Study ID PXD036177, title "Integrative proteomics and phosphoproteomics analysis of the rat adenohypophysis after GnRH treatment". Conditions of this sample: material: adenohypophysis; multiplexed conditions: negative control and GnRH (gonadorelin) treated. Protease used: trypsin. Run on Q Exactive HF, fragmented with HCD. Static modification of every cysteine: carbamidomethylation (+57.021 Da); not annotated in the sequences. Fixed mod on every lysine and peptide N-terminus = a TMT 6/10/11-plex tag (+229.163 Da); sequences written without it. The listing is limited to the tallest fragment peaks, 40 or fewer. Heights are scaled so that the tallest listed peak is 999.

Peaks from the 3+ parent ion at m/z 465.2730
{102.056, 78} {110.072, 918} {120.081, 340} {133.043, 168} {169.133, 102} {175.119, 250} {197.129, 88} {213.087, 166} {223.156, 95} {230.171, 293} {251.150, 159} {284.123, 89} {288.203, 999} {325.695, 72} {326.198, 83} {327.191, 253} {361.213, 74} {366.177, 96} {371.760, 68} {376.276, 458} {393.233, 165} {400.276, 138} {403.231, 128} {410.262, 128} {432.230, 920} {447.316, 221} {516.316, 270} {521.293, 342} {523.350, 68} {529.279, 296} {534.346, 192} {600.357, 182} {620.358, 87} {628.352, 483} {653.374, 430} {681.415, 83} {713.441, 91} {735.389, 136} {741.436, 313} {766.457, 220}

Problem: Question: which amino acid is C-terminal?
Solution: The residue is arginine (R).

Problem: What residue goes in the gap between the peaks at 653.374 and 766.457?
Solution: A gap of 113.083 fits leucine or isoleucine (L/I), residue mass 113.084.

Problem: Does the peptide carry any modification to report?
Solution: No modification to report.

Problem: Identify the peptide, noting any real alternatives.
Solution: SDPVLHIDLR (prob. 0.99)

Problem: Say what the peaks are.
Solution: immonium H at 110.07 | internal PV-CO at 169.13 | y1 at 175.12 | internal PV at 197.13 | internal DP at 213.09 | internal LH-CO at 223.16 | intact tag at 230.17 | internal LH at 251.15 | y2 at 288.20 | y5++ at 327.19 | internal HID at 366.18 | y3 at 403.23 | b2 at 432.23 | y4 at 516.32 | b3 at 529.28 | a4 at 600.36 | b4 at 628.35 | y5 at 653.37 | a5 at 713.44 | b5 at 741.44 | y6 at 766.46
Probably mixed in: YQVDPDACFSAK (4+), giving y1 at 376.28 | y2 at 447.32 | b2 at 521.29 | y3 at 534.35 | b3 at 620.36 | y4 at 681.42 | b4 at 735.39